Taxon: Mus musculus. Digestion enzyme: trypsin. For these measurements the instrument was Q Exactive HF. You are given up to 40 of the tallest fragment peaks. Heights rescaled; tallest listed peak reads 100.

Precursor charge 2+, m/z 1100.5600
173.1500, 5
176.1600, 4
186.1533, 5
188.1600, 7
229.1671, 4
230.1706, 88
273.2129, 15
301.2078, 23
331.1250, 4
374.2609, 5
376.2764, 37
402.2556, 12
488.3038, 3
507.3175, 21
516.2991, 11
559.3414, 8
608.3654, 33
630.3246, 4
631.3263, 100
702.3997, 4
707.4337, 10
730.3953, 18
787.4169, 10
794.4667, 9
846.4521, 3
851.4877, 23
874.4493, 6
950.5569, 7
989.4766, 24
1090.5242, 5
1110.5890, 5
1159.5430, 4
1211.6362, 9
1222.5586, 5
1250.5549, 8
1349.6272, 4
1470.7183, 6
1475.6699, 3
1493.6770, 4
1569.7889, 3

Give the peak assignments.
mz,ion
376.28,y(1) +K(tmt)
507.32,y(2) +M
608.37,y(3) +T
707.43,y(4) +V
794.47,y(5) +S
851.49,y(6) +G
950.56,y(7) +V
1110.59,y(8) +C(cam)
1211.64,y(9) +T
1470.72,y(12) +GSD
1569.79,y(13) +V
301.21,b(1) +(tmt)-A
402.26,b(2) +T
516.30,b(3) +N
631.33,b(4) +D
730.40,b(5) +V
787.42,b(6) +G
874.45,b(7) +S
989.48,b(8) +D
1090.52,b(9) +T
1250.55,b(10) +C(cam)
1349.63,b(11) +V
1493.68,b(13) +GS
1475.67,b(13)-H2O
273.21,a(1)
374.26,a(2)
488.30,a(3)
702.40,a(5)
846.45,a(7)
1222.56,a(10)
331.13,TND internal
230.17,tag ion

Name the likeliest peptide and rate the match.
(tmt)-ATNDVGSDTC(cam)VGSVTMK(tmt)
Confidence: 99%

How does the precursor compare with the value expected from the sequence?
Expected m/z 1100.5531; deviation +6.2 ppm.